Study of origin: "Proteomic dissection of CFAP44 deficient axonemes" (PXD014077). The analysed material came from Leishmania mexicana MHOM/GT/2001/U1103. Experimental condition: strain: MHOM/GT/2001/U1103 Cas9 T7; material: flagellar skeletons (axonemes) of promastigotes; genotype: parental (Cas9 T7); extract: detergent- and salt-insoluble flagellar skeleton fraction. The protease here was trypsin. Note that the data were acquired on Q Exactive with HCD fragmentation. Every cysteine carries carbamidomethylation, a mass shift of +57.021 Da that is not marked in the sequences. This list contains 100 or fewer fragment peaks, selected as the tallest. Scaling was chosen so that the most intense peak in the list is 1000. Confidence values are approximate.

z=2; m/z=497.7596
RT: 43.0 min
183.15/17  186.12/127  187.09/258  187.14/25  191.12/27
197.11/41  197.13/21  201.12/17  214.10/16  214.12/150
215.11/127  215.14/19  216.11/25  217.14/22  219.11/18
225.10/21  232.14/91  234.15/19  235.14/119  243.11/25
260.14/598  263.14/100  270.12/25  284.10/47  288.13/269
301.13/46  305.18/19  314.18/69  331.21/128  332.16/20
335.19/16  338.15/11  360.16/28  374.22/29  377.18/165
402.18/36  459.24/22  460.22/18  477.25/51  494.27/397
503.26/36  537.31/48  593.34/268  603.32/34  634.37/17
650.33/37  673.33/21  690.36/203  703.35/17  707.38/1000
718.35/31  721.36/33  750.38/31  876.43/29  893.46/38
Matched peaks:
| m/z | ion |
|---|---|
| 232.14 | y2 |
| 331.21 | y3 |
| 494.27 | y4 |
| 593.34 | y5 |
| 707.38 | y6 |
| 893.46 | y7 |
| 288.13 | b2 |
| 402.18 | b3 |
| 215.11 | y2-NH3 |
| 314.18 | y3-NH3 |
| 477.25 | y4-NH3 |
| 690.36 | y6-NH3 |
| 876.43 | y7-NH3 |
| 270.12 | b2-H2O |
| 260.14 | a2 |
| 186.12 | internal-NV-CO |
| 214.12 | internal-NV |
| 235.14 | internal-VY-CO |
| 263.14 | internal-VY |
| 301.13 | internal-WN |
| 377.18 | internal-NVY |
Peptide matches:
* TWNVYVGR - very high, 99%
PTMs: none; Calculated monoisotopic mass: 993.5032 Da; Error: +1.4 ppm; Intensity explained: 79%; Bond coverage: 6 of 7; Neutral mass: 993.505 Da